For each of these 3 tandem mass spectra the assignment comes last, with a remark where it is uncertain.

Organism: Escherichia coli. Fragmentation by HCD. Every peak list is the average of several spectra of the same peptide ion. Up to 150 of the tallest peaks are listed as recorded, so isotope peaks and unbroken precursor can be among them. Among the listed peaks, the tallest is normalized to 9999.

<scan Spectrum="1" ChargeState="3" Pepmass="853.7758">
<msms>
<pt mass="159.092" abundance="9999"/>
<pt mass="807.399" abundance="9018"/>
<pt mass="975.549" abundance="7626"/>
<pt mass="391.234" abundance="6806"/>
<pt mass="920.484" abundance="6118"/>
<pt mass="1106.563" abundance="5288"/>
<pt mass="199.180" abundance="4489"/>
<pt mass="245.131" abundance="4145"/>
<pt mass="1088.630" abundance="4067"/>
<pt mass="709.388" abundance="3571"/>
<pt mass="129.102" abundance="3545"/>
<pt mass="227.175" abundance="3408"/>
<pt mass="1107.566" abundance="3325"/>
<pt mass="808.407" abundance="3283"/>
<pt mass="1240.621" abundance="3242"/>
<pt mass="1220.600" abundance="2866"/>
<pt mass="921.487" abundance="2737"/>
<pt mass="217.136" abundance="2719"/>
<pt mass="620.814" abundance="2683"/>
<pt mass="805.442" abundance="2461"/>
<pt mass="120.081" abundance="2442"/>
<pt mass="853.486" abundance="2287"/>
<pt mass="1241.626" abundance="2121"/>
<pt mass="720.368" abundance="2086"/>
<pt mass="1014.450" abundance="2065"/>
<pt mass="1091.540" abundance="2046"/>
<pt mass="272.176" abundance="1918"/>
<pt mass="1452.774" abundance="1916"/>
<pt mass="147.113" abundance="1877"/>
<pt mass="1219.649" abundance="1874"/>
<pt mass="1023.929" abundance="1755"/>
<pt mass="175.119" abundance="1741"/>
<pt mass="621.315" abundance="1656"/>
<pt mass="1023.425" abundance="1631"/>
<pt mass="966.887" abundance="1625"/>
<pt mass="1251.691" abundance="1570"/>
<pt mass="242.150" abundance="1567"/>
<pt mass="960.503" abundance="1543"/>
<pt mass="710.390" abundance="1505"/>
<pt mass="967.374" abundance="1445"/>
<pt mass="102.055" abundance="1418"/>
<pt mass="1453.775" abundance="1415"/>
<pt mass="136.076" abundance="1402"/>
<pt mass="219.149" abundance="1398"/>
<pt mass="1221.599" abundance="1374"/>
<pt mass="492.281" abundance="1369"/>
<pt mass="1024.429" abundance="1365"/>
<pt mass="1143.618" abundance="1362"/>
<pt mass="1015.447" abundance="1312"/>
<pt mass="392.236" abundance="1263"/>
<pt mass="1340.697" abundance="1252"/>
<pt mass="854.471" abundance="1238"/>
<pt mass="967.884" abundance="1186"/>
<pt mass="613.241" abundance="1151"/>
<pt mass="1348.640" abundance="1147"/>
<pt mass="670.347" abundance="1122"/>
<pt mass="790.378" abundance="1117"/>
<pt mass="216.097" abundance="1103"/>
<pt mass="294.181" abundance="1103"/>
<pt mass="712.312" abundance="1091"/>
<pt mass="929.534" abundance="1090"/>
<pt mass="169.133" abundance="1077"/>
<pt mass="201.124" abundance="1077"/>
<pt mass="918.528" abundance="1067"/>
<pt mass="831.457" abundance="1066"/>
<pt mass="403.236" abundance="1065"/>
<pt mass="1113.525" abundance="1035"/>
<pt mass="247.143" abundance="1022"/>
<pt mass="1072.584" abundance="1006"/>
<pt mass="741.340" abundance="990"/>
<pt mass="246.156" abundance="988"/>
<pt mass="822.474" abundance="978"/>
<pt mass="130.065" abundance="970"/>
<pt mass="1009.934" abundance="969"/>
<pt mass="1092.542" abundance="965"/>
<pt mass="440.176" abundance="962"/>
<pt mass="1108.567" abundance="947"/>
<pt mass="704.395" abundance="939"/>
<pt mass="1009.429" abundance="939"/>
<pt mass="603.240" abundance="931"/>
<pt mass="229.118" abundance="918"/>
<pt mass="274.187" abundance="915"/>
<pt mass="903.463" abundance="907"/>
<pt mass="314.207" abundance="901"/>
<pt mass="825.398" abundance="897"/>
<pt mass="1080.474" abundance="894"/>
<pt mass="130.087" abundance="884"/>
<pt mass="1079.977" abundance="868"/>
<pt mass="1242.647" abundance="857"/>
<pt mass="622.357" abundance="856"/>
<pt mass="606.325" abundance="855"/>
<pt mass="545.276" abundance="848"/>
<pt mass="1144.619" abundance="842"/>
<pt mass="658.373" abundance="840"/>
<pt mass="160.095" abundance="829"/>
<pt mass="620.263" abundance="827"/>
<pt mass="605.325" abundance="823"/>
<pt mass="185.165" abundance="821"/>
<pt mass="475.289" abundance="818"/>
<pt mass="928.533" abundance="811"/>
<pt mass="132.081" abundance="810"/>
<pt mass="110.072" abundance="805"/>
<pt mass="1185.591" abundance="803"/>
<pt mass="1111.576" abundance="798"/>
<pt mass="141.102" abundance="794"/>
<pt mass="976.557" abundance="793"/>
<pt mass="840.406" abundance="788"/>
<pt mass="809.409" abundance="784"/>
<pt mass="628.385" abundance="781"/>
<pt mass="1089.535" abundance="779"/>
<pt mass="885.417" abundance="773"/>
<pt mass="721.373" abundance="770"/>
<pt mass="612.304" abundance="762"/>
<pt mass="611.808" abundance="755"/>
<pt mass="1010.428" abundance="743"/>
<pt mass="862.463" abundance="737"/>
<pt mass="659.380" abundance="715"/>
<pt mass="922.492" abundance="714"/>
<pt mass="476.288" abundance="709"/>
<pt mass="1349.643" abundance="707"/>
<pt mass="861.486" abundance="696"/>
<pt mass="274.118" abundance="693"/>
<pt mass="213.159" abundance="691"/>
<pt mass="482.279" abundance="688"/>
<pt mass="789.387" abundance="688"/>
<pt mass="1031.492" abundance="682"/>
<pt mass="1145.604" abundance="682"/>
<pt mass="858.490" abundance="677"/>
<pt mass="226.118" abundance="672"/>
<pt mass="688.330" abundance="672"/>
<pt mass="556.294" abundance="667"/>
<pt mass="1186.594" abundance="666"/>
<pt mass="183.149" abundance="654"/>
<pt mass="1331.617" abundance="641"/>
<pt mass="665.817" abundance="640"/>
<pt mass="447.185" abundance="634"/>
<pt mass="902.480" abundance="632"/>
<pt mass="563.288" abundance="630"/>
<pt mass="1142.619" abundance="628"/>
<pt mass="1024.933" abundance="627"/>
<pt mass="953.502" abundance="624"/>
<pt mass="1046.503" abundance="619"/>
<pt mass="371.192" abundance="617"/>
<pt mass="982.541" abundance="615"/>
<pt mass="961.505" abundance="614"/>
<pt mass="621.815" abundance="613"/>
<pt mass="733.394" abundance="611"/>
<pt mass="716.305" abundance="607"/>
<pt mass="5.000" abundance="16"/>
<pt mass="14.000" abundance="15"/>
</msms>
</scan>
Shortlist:
* LLSWKPAGEEEVLWLSN[Deamidated]NTPFK (prob. 95%)
* LLSWKPAGEEEVLWLSNN[Deamidated]TPFK (prob. 5%)
Same sequence; the site is what is uncertain.
Modified residues: deamidation on N17; Explained intensity: 30%
Peak labels (top candidate): immonium E 102.06 | immonium F 120.08 | y1-18 129.10 | y1-17 130.09 | y1 147.11 | immonium W 159.09 | immonium W 13C 160.10 | a2 199.18 | internal-PAG 226.12 | b2 227.18 | y2 294.18 | b3 314.21 | y3 391.23 | y3 13C 392.24 | b4-18 482.28 | y4 492.28 | y9-18^2 545.28 | b10^2 556.29 | y5 606.33 | b11-18^2 611.81 | b11-17^2 612.30 | internal-PAGEEE 613.24 | b11^2 620.81 | b11^2 13C 621.32 | b11^2 13C2 621.82 | b5 628.39 | b12^2 670.35 | y7-18 790.38 | y8-18 903.46 | b9 982.54 | y9-18 1089.54 | b10 1111.58 | b11 1240.62 | b11 13C 1241.63 | b11 13C2 1242.65 | b13 1452.77 | b13 13C 1453.78

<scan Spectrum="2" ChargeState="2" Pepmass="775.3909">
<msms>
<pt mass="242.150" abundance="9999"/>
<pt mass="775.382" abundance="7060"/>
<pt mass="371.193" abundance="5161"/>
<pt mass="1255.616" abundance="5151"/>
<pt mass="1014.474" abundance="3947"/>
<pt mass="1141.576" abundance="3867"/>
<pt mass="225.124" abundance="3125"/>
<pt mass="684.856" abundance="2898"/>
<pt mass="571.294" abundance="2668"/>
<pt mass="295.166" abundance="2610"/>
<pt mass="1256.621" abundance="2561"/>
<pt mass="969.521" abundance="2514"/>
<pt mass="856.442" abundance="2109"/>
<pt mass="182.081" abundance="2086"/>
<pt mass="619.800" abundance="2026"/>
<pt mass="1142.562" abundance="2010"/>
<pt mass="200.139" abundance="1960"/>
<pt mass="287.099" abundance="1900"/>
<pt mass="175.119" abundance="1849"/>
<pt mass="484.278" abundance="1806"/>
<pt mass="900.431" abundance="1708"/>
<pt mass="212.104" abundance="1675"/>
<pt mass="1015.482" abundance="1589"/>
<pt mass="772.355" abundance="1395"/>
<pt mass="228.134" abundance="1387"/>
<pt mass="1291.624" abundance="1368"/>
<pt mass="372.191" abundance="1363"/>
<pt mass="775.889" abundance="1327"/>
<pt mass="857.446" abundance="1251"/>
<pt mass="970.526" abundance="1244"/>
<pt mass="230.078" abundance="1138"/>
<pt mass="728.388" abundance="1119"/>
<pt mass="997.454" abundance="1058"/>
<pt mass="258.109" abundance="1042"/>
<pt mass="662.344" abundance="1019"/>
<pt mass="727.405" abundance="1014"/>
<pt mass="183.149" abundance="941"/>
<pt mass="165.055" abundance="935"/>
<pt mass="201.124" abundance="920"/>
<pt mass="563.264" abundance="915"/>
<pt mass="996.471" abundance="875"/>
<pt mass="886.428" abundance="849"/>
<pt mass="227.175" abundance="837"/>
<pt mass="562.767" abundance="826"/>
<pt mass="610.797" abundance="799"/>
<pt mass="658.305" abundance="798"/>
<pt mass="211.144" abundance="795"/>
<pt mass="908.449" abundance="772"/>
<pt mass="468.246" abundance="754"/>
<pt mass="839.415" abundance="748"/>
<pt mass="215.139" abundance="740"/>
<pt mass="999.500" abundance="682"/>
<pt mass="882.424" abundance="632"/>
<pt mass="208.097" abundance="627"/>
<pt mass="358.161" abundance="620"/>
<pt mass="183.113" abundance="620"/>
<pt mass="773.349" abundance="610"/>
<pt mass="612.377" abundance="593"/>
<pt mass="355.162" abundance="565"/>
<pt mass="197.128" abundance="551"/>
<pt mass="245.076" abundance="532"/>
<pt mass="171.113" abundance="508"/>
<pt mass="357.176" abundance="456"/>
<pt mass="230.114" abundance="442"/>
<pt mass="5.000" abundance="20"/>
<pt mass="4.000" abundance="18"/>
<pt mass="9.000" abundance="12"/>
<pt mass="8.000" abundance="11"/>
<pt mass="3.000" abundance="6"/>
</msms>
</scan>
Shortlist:
* LQELKDELGDNLY (prob. 99%)
Modified residues: none; Explained intensity: 69%
Peak labels: internal-LG 171.11 | y1 182.08 | internal-NL-28 200.14 | b2-17 225.12 | internal-NL 228.13 | internal-DN 230.08 | internal-QE-28 230.11 | b2 242.15 | internal-DE 245.08 | internal-QE 258.11 | internal-GDN 287.10 | y2 295.17 | internal-DEL 358.16 | b3 371.19 | b3 13C 372.19 | b4 484.28 | b10^2 571.29 | b5 612.38 | b11-17^2 619.80 | b12^2 684.86 | b6 727.41 | precursor^2 775.38 | precursor^2 13C 775.89 | b7-17 839.42 | b7 856.44 | b7 13C 857.45 | b8 969.52 | b8 13C 970.53 | b10 1141.58 | b10 13C 1142.56 | b11 1255.62 | b11 13C 1256.62

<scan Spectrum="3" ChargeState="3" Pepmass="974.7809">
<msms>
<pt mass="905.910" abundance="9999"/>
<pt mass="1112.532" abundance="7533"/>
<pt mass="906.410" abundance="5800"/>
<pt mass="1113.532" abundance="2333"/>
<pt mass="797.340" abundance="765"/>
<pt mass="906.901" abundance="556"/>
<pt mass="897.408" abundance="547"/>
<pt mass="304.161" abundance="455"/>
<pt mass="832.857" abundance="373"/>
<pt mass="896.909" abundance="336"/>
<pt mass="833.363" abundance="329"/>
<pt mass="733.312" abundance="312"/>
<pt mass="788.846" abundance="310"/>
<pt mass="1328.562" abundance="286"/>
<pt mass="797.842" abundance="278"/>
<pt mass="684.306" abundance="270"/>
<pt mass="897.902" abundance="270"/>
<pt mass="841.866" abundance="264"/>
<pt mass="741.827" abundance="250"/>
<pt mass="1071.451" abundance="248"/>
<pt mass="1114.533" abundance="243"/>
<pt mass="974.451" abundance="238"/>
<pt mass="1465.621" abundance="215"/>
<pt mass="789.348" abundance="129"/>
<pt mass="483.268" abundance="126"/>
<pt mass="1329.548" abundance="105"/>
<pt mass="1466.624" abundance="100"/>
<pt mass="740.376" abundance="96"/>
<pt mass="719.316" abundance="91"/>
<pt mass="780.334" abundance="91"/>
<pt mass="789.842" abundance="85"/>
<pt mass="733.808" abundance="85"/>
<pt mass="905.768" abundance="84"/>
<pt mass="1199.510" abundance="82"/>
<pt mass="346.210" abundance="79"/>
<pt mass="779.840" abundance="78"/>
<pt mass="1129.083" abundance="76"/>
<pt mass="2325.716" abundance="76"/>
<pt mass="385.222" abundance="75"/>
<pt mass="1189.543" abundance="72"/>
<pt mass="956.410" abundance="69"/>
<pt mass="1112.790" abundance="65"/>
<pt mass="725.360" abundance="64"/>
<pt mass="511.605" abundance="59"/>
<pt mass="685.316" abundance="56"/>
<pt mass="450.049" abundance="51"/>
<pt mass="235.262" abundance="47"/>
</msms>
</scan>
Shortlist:
* LRDNPEC[Carbamidomethyl]ADQEHQAKSNDADPGLN[Deamidated]VK (prob. 35%)
* LRDNPEC[Carbamidomethyl]ADQEHQAKSN[Deamidated]DADPGLNVK (prob. 25%)
* none of these (prob. 40%)
Same sequence; the site is what is uncertain.
Peak labels (top candidate): b3 385.22 | b6 725.36 | b12^2 733.31 | b12^2 13C 733.81 | b13^2 797.34 | b13^2 13C 797.84 | b14^2 832.86 | b14^2 13C 833.36 | b15^2 896.91 | b15^2 13C 897.41 | b15^2 13C2 897.90 | b9 1071.45 | y11-18 1112.53 | y11-18 13C 1113.53 | y11-18 13C2 1114.53 | b10 1199.51 | b11 1328.56 | b11 13C 1329.55 | b12 1465.62 | b12 13C 1466.62